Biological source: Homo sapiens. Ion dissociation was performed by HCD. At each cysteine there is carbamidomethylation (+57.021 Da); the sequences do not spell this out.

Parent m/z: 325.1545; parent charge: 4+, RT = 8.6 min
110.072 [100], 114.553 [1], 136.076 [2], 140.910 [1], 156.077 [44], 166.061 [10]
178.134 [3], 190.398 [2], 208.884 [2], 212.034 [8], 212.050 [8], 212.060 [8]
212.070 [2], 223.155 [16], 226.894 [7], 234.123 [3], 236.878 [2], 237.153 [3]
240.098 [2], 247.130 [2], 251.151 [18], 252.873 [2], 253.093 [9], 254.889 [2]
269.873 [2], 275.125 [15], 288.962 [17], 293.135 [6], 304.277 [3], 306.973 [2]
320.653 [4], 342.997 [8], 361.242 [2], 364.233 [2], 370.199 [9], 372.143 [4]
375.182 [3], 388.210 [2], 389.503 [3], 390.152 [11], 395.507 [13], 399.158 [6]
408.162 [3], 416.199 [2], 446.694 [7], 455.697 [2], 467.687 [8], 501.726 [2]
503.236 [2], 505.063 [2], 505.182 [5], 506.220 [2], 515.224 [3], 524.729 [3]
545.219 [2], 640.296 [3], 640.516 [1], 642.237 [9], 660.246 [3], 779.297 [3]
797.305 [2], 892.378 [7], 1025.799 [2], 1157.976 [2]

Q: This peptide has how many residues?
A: 10 residues long.

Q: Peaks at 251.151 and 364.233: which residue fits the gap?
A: The separation is 113.082, consistent with leucine or isoleucine (L/I) at residue mass 113.084.

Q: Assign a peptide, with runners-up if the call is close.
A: IHIHHDHDHH
Confidence: high

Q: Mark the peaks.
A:
110.072 imm. H
156.077 y_1
223.155 a_2
251.151 b_2
253.093 int HD
275.125 y_2-H2O
293.135 y_2
320.653 prec-H2O⁴⁺
364.233 b_3
388.210 int HIH
390.152 y_3-H2O
395.507 y_9³⁺
399.158 y_6²⁺
408.162 y_3
467.687 y_7²⁺
503.236 b_8²⁺
505.182 int HDHD
515.224 y_8-H2O²⁺
545.219 y_4
642.237 y_5-H2O
660.246 y_5
779.297 y_6-H2O
797.305 y_6